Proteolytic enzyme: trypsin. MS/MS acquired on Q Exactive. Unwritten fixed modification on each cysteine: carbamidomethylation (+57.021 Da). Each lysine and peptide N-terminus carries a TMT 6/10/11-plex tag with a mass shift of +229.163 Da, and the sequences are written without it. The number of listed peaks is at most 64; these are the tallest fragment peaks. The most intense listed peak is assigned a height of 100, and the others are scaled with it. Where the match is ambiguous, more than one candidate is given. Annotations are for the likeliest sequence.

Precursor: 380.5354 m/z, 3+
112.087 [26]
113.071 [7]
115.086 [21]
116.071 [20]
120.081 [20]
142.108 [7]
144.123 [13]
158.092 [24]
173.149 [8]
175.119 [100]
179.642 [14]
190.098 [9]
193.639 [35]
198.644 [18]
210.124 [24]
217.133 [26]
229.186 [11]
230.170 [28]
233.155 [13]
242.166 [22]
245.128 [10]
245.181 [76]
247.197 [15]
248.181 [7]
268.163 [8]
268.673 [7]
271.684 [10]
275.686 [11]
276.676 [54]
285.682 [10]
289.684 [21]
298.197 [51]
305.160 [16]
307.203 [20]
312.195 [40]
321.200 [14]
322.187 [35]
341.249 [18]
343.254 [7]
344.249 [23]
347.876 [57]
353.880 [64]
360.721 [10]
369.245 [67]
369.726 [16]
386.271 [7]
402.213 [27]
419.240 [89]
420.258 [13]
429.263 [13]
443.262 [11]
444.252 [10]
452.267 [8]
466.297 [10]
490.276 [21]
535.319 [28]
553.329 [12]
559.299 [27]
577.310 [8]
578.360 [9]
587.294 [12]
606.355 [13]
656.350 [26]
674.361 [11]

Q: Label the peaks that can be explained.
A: y1 +R at 175.119, y2 +F at 322.187, y3 +P at 419.240, y3(2+) at 210.124, y4 +A at 490.276, b1 +R at 386.271, b1(2+) at 193.639, b2(2+) +P at 242.166, y1-NH3 at 158.092, y2-NH3 at 305.160, y3-NH3 at 402.213, y5-H3PO4 at 559.299, y6-H3PO4 at 656.350, b2-NH3 at 466.297, b3-H3PO4(2+) at 276.676, b4-H3PO4(2+) at 312.195, b5-H3PO4(2+) at 360.721, prec-H3PO4(3+) at 347.876, PF-CO internal at 217.133, PF internal at 245.128, immonium R-NH3 at 112.087, immonium F at 120.081, tag ion at 230.170

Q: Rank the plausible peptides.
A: RPS[Phospho]APFR
ID confidence: 99%
Not ruled out: none close